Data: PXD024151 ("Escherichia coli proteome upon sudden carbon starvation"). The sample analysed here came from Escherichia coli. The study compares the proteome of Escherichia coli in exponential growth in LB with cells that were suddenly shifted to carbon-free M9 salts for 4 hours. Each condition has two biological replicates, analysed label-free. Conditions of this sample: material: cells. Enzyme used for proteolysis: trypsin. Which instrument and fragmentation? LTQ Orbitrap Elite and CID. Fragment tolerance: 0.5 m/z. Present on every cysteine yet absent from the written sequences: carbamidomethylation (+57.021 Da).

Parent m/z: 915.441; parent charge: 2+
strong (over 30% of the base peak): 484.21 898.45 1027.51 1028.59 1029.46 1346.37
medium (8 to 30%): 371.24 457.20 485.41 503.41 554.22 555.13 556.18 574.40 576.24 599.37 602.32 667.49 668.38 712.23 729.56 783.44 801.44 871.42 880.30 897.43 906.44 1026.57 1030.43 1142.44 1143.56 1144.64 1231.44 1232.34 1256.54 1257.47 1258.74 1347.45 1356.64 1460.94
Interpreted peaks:
371.24 y3 +PVR
484.21 y4 +I
599.37 y5 +D
712.23 b6
1231.44 b11
1346.37 b12 +D
555.13 a5
906.44 precursor-H2O++
485.41 y4 iso1
1232.34 b11 iso1
1347.45 b12 iso1
Suggested sequence: [-17.0265]-QRDEAEFTGVDDIPVR (confidence 90%)
Theoretical neutral mass: 1828.8592 Da | Bonds covered: 4 of 15 | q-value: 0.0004 | From protein: Lysophospholipase L2 (pldB, P07000) | Taxon: Escherichia coli | Precursor neutral mass: 1828.867 Da | Stretches of unproven order: Q1-E6, F7-D11, P14-R16